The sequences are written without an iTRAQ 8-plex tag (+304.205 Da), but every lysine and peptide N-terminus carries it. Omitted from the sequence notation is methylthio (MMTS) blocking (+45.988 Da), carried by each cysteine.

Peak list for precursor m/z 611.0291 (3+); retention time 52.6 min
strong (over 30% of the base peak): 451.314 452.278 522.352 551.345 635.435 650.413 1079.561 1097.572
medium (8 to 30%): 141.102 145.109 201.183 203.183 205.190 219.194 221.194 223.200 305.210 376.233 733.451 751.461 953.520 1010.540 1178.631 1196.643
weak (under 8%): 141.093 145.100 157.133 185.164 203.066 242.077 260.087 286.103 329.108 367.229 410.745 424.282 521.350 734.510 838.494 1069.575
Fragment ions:
ion	m/z
y1+ +K	451.31
y2+ +A	522.35
y3+ +L	635.44
y4+ +V	734.51
b1+ +F	452.28
b2+ +V	551.35
b3+ +V	650.41
b4+ +T	751.46
b5+ +S	838.49
b6+ +D	953.52
b7+ +G	1010.54
b8+ +S	1097.57
b9+ +V	1196.64
b4-H2O+	733.45
b8-H2O+	1079.56
b9-H2O+	1178.63
a1+	424.28
a8+	1069.58
int(SD)	203.07
int(SDG-H2O)	242.08
int(SDG)	260.09
whole tag	305.21
Proposed peptide: FVVTSDGSVLAK
P(correct): 0.99
PTMs: only the fixed ones; Monoisotopic mass: 1830.0712 Da; Mass error: -3.1 ppm; Explained intensity: 78%; Bonds covered: 11 of 11; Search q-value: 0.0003; Residues the ladder does not order: none

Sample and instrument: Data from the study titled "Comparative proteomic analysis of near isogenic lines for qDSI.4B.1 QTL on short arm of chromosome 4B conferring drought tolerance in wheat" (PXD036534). The biological material was derived from Triticum aestivum. Experimental condition: strain: near-isogenic line pair qDSI.4B.1-8; material: flag leaf; time: 7 days after anthesis; fraction: 8. The proteins had been digested by trypsin. Note that the instrument was Q Exactive HF.